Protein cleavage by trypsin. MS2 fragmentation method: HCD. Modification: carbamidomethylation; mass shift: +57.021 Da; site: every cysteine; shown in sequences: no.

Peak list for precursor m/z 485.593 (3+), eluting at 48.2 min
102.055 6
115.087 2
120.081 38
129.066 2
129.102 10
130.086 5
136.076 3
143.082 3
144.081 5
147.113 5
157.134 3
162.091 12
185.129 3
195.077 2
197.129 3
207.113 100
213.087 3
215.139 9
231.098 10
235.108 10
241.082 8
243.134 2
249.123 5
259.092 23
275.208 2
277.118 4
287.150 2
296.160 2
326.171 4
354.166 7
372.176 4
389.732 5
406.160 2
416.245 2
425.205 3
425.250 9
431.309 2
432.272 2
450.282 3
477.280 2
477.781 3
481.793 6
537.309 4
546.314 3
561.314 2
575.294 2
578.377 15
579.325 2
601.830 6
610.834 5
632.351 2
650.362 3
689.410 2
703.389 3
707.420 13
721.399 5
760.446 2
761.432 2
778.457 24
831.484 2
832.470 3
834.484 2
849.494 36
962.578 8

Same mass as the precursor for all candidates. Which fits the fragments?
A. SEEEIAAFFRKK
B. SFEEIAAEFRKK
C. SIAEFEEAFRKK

SFEEIAAEFRKK, candidate B. Matching b and y ions: 4 for A, 14 for B and 6 for C.

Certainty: 99%
Peak annotations:
- 102.055: immonium E
- 115.087: int AA-28
- 120.081: immonium F
- 129.102: y1-18
- 130.086: y1-17
- 143.082: int AA
- 147.113: y1
- 157.134: int IA-28
- 185.129: int IA
- 207.113: a2
- 215.139: int EI-28
- 231.098: int EE-28
- 235.108: b2
- 241.082: int EE-18
- 243.134: int EI
- 249.123: int FE-28
- 259.092: int EE
- 275.208: y2
- 277.118: int FE
- 354.166: int EEI-18
- 372.176: int EEI
- 389.732: y6^2+
- 406.160: int FEE
- 416.245: y7-18^2+
- 425.250: y7^2+
- 431.309: y3
- 432.272: int FRK
- 481.793: y8^2+
- 537.309: y9-18^2+
- 546.314: y9^2+
- 561.314: int EFRK
- 578.377: y4
- 601.830: y10-18^2+
- 610.834: y10^2+
- 689.410: y5-18
- 707.420: y5
- 760.446: y6-18
- 761.432: y6-17
- 778.457: y6
- 831.484: y7-18
- 832.470: y7-17
- 849.494: y7
- 962.578: y8